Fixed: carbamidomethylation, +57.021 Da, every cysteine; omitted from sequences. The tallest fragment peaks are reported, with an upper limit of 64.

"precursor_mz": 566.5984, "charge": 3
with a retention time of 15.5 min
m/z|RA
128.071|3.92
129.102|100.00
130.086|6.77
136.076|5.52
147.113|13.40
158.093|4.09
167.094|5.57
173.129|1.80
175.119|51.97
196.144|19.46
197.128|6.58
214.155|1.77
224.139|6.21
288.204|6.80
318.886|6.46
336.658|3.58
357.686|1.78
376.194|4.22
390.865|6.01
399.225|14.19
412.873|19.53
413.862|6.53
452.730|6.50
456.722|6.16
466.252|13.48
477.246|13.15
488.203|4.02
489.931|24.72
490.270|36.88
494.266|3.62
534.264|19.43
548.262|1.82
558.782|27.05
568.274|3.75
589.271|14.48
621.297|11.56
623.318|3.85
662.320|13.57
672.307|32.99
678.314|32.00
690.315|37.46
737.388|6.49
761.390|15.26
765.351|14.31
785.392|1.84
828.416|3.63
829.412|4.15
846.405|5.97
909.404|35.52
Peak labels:
y1: 175.119
y4: 376.194
y5: 477.246
y6: 534.264
y7: 621.297
y8: 678.314
y9: 765.351
y11: 909.404
b7: 589.271
b8: 690.315
b10: 846.405
y1-NH3: 158.093
b8-H2O: 672.307
b8-H2O++: 336.658
a8: 662.320
Top hit: RGSSGSGTVGSSGSGTGGSR
Confidence in the match: 99%
Competing matches: nothing close
Theoretical neutral mass: 1696.7725 Da
Bond coverage: 11 of 19
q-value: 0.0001
Measured neutral mass: 1696.773 Da
Stretches of unproven order: R1-G7, G17-S19

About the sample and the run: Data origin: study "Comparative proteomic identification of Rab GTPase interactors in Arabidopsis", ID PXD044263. The sample material stems from Arabidopsis thaliana. Conditions of this sample: strain: Col-0; material: roots; treatment: naphthyl acetic acid; dose: 5 µM; time: 3 days after treatment (17 days growth); medium: 0.3x Murashige and Skoog, 1% sucrose, liquid; extract: anti-GFP co-immunoprecipitation of crosslinked microsomes. enzyme=trypsin. Measurements were performed with Q Exactive as the instrument.